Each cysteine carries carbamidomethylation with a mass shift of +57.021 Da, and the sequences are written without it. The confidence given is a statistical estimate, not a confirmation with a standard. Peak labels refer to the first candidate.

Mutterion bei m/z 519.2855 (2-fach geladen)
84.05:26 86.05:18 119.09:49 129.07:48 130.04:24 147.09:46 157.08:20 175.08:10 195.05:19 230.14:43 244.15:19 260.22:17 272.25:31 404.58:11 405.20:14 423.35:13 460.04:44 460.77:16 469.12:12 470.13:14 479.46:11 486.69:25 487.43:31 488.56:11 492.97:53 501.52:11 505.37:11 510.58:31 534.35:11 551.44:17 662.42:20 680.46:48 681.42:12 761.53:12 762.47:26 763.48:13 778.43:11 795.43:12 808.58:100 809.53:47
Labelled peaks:
y1: 147.09
y2: 260.22
y3: 423.35
y4: 551.44
y5: 680.46
y6: 808.58
b2: 230.14
b4: 487.43
b6: 778.43
y1-H2O: 129.07
y4-NH3: 534.35
y5-H2O: 662.42
b6-NH3: 761.53
y3-H2O or y6²⁺: 405.20
parent-H2O²⁺: 510.58
Imm-L/I: 86.05
b4+i: 488.56
y5+i: 681.42
y6+i: 809.53
Interpretation: TQKEQYLK
Estimated confidence: 0.99
Other possibilities: none in contention
Calculated monoisotopic mass: 1036.5553 Da | Mass error: +1.1 ppm | Share of listed intensity explained: 55% | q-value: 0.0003 | Organism: Toxoplasma gondii

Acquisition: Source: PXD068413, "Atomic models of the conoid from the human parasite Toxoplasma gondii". The sample originates from Toxoplasma gondii. Digestion was done with trypsin. Note that the instrument was Orbitrap Eclipse. Fragment masses are of low resolution, good to about 0.5 m/z.